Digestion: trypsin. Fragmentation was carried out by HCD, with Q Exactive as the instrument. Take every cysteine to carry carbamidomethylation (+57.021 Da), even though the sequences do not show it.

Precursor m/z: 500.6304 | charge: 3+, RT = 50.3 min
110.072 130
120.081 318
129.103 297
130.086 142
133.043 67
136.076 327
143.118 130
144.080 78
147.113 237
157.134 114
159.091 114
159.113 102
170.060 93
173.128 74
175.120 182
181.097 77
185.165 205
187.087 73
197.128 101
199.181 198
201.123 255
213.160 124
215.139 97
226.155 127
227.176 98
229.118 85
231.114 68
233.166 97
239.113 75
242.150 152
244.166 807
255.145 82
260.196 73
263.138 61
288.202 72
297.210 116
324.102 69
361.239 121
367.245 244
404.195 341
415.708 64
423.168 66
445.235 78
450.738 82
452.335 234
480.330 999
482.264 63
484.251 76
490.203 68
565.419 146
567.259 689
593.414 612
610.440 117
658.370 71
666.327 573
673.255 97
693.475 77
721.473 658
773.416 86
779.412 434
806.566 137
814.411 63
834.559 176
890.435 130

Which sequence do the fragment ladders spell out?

The neutral mass is 1498.869 Da for the 3+ precursor at m/z 500.6304.

From a start of water plus a proton (19.018), the y ions read from the C-terminal end:
y1 147.113: +128.095 = K
y2 244.166: +97.053 = P
y3 404.195: +160.029 = C(+57.02)
y4 567.259: +163.064 = Y
y5 666.327: +99.068 = V
y6 779.412: +113.085 = L/I
Step from the last y ion to MH+: 720.46 = an unassigned stretch

b series (read from the N-terminus; start 1.007, a proton):
b? 367.245: +366.238 = an unassigned stretch
b? 480.330: +113.085 = L/I
b? 593.414: +113.084 = L/I
b? 721.473: +128.059 = Q
b? 834.559: +113.086 = L/I

Together the steps give <366.238>LLQLVYCPK, with each open stretch written as its mass. Each L may be isoleucine.

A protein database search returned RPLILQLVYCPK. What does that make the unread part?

366.238: RPL, 366.238 by calculation
The peptide's calculated mass is 1498.869 Da.

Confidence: confident
Fragment ions: 480.33 [b4], 244.17 [y2], 567.26 [y4], 721.47 [b6], 593.41 [b5], 666.33 [y5], 779.41 [y6], 404.20 [y3], 136.08 [imm Y], 129.10 [y1-H2O], 367.25 [b3], 147.11 [y1], 452.34 [a4], 185.17 [int LV-CO], 199.18 [int LI-CO], 175.12 [b3-H2O++], 834.56 [b7], 242.15 [int LQ], 565.42 [a5], 130.09 [y1-NH3], 806.57 [a7], 226.16 [y2-H2O], 213.16 [int LV], 361.24 [b6++], 297.21 [b5++], 227.18 [int LI], 693.48 [a6], 288.20 [b5-H2O++], 324.10 [int YC], 133.04 [imm C(cam)], 423.17 [int VYC], 263.14 [int VY]